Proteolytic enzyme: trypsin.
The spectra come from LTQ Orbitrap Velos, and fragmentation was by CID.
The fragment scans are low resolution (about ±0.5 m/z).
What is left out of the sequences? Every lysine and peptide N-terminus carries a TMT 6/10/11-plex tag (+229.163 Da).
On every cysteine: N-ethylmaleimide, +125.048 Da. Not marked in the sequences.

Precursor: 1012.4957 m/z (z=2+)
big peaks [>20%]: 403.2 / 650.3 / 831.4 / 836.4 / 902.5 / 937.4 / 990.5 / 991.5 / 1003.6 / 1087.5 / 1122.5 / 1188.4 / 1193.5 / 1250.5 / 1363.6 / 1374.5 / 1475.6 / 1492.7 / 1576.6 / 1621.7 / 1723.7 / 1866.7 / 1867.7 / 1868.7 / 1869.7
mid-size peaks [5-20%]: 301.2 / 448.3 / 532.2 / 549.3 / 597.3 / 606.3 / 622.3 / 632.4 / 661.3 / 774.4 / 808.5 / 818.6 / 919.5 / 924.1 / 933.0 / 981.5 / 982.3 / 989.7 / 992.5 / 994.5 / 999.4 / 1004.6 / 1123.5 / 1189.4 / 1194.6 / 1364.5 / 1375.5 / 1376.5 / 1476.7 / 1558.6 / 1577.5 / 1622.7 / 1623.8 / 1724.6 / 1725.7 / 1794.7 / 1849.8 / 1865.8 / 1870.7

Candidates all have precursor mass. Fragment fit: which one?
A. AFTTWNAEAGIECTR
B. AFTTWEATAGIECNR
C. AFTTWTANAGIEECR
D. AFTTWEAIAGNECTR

The answer is C. How many b and y ions match? 12 for A, 11 for B, 25 for C and 11 for D.

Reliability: confident
Matched peaks: 403.2 y2; 532.2 y3; 661.3 y4; 774.4 y5; 831.4 y6; 902.5 y7; 1087.5 y9; 1188.4 y10; 1374.5 y11; 1475.6 y12; 1576.6 y13; 1723.7 y14; 301.2 b1; 448.3 b2; 549.3 b3; 650.3 b4; 836.4 b5; 937.4 b6; 1122.5 b8; 1193.5 b9; 1250.5 b10; 1363.6 b11; 1492.7 b12; 1621.7 b13; 1849.8 b14; 999.4 y8-NH3; 1558.6 y13-H2O; 632.4 b4-H2O; 919.5 b6-H2O; 990.5 b7-H2O; 622.3 a4; 1003.6 prec-H2O^2+; 991.5 b7-H2O iso1; 1123.5 b8 iso1; 1189.4 y10 iso1; 1194.6 b9 iso1; 1364.5 b11 iso1; 1375.5 y11 iso1; 1476.7 y12 iso1; 1577.5 y13 iso1; 1622.7 b13 iso1; 1724.6 y14 iso1